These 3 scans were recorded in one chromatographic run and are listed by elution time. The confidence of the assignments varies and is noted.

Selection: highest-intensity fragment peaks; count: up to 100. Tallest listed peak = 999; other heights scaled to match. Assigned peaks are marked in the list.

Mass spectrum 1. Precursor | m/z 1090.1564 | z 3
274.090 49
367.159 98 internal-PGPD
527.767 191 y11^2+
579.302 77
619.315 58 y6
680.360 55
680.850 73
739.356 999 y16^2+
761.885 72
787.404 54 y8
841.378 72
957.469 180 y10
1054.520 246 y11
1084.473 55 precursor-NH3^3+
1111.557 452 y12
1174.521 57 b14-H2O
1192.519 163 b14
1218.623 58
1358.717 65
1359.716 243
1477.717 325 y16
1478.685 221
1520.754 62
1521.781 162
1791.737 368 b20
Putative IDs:
- GPAGP[Oxidation]P[Oxidation]GGPGDKGDP[Oxidation]GEDGQPGPDGPP[Oxidation]GPAGTTGQR (prob. 10%)
- GPAGP[Oxidation]PGGP[Oxidation]GDKGDP[Oxidation]GEDGQPGPDGPP[Oxidation]GPAGTTGQR (prob. 10%)
- GP[Oxidation]AGPP[Oxidation]GGPGDKGDP[Oxidation]GEDGQPGPDGPP[Oxidation]GPAGTTGQR (prob. 10%)
- GP[Oxidation]AGPPGGP[Oxidation]GDKGDP[Oxidation]GEDGQPGPDGPP[Oxidation]GPAGTTGQR (prob. 10%)
Localization is not certain.

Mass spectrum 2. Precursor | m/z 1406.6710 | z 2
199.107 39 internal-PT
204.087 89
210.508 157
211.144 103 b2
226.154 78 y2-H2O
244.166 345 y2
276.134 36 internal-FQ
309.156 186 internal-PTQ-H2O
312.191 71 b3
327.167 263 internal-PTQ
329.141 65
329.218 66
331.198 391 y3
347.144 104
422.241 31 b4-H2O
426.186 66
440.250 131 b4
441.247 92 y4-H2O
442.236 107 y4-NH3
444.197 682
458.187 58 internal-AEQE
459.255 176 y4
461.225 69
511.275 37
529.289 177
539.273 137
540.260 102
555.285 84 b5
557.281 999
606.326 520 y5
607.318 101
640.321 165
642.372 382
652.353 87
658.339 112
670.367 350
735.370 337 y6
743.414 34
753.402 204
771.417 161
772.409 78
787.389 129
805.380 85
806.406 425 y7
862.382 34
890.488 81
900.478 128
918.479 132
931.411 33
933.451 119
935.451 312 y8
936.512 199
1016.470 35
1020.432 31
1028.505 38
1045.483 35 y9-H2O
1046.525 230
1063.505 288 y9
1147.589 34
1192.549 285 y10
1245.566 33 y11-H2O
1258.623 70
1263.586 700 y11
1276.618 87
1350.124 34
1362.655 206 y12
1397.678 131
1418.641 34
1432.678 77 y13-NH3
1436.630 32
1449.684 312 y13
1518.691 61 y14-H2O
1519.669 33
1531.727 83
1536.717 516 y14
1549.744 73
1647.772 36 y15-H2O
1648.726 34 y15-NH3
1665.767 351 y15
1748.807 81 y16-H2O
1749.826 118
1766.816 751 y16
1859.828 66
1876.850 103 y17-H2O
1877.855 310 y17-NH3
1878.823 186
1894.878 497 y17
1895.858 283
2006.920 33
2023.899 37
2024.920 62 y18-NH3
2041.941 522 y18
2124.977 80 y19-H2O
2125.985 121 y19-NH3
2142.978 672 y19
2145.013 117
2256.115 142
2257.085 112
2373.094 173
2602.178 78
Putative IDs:
- LPTQN[Deamidated]ITFQTESSVAEQEAEFQSPK selected as M+2 (prob. 90%)
Monoisotopic mass: 2809.3294 Da; Share of listed intensity explained: 56%; Order not fixed by the main ion series: L1-P2, P24-K25

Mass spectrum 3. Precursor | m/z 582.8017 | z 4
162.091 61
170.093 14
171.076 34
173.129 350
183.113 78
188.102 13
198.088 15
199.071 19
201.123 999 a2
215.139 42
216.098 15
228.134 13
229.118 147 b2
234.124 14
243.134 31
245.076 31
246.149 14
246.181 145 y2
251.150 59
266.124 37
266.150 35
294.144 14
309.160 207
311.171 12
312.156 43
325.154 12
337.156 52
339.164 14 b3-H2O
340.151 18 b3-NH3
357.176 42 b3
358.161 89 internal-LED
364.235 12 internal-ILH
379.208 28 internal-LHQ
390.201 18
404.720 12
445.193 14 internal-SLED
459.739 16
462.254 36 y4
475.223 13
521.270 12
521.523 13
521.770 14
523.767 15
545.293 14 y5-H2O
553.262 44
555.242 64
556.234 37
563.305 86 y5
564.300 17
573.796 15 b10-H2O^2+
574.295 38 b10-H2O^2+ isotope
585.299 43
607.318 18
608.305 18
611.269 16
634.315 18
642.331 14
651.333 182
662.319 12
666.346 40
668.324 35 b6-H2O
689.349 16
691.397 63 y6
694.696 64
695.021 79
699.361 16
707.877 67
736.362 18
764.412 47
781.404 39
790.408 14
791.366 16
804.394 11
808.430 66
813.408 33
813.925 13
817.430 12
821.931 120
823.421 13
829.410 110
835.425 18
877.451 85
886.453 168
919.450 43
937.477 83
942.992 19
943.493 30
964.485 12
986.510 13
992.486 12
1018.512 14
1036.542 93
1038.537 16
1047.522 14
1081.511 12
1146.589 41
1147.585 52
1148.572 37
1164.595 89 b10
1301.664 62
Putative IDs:
- DLQSLEDILHQVEN[Deamidated]KTSEVK selected as M+2 (prob. 50%)
- DLQSLEDILHQ[Deamidated]VENKTSEVK selected as M+2 (prob. 15%)
- DLQ[Deamidated]SLEDILHQVENKTSEVK selected as M+2 (prob. 15%)
- DLQSLEDILHQVENKTSEVK selected as M+3 (prob. 5%)
The 1 Da shift has two readings: isotope or deamidation.

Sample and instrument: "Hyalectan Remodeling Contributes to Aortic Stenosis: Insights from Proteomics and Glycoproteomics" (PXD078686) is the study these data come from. The sample originates from Homo sapiens. Human aortic valve leaflets from heart transplant donors (controls) and from patients with calcific aortic valve disease, the latter split into noncalcified and calcified regions, were profiled by extracellular matrix proteomics to study hyalectan remodelling. This dataset holds the guanidine hydrochloride (core matrisome) extracts. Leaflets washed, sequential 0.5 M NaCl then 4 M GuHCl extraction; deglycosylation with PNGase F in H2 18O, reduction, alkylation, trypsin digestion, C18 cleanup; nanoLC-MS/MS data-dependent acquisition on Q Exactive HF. Recorded for this sample: material: aortic valve leaflet; extract: 4 M guanidine hydrochloride extract (core matrisome), deglycosylated. Protein cleavage by trypsin. The measurements used Q Exactive HF as the mass spectrometer and HCD for fragmentation.